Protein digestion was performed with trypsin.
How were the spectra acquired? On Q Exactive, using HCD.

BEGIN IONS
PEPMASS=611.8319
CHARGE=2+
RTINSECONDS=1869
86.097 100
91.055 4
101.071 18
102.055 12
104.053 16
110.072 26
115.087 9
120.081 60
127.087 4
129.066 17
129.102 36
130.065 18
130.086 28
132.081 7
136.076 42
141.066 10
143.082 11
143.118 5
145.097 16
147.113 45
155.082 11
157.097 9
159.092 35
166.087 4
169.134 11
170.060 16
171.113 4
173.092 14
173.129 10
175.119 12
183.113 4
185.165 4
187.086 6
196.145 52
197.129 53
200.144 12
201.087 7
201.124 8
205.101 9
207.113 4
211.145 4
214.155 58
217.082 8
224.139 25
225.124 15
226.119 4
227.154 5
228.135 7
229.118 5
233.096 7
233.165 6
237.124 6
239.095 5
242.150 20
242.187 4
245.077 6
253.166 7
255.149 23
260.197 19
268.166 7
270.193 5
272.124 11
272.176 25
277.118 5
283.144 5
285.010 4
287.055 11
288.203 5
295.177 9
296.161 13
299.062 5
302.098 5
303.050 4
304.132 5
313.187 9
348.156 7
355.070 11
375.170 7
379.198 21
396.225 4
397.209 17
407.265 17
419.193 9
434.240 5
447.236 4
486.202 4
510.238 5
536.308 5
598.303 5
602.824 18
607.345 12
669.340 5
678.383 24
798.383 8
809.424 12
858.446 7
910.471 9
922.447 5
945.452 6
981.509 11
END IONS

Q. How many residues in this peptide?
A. The peptide has 11 residues.

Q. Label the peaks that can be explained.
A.
* 147.113 = y1
* 260.197 = y2
* 407.265 = y3
* 536.308 = y4
* 607.345 = y5
* 678.383 = y6
* 809.424 = y7
* 910.471 = y8
* 981.509 = y9
* 242.150 = b2
* 313.187 = b3
* 129.102 = y1-H2O
* 130.086 = y1-NH3
* 242.187 = y2-H2O
* 224.139 = b2-H2O
* 225.124 = b2-NH3
* 295.177 = b3-H2O
* 296.161 = b3-NH3
* 396.225 = b4-H2O
* 397.209 = b4-NH3
* 598.303 = b6-H2O
* 669.340 = b7-H2O
* 798.383 = b8-H2O
* 945.452 = b9-H2O
* 101.071 = a1
* 214.155 = a2
* 602.824 = p-H2O(2+)
* 115.087 = internal AA-CO
* 143.082 = internal AA
* 145.097 = internal AT-CO
* 155.082 = internal AT-H2O
* 173.092 = internal AT
* 201.087 = internal AE
* 205.101 = internal TM-CO
* 233.096 = internal TM
* 272.124 = internal AAE
* 277.118 = internal EF
* 304.132 = internal ATM
* 348.156 = internal AEF
* 375.170 = internal ATMA
* 419.193 = internal AAEF
* 86.097 = imm L/I
* 102.055 = imm E
* 104.053 = imm M
* 120.081 = imm F

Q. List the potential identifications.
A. QLATMAAEFIK (very strong)